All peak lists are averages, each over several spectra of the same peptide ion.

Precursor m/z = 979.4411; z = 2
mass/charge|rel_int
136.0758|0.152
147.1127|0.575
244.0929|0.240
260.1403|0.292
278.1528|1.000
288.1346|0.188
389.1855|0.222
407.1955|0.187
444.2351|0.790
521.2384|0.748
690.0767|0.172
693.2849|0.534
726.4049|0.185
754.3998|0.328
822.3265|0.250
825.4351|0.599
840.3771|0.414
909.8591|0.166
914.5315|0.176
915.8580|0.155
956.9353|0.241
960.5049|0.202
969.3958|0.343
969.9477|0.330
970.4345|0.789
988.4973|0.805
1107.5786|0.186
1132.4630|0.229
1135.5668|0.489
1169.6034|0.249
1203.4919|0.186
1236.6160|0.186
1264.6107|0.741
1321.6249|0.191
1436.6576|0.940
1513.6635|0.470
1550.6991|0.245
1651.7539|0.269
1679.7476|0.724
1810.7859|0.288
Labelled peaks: y(1) 147.1127 | y(2) 278.1528 | y(3) 407.1955 | b(2) 288.1346 | b(3) 444.2351 | b(6) 754.3998 | b(7) 825.4351 | b(8) 988.4973 | b(9) 1135.5668 | b(10) 1264.6107 | b(11) 1321.6249 | b(12) 1436.6576 | y(3)-H2O 389.1855 | a(2) 260.1403 | a(6) 726.4049 | a(8) 960.5049 | a(9) 1107.5786 | a(10) 1236.6160 | parent-H2O(2+) 970.4345 | imm Y 136.0758
Top hit: TWRPNVAYFEGDN[Deamidated]EMK
Estimated probability: 98%
Molecular formula: C87H124N22O28S | Calculated monoisotopic mass: 1956.8676 Da | Share of listed intensity explained: 58% | Cleavages seen: 12 of 15 | Source protein: Aspartate 1-decarboxylase (panD, P0A790) | Position in protein: 100-115 | Order not fixed by the main ion series: T1-W2, P4-V6

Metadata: Sample organism: Escherichia coli. Fragmentation mode: HCD.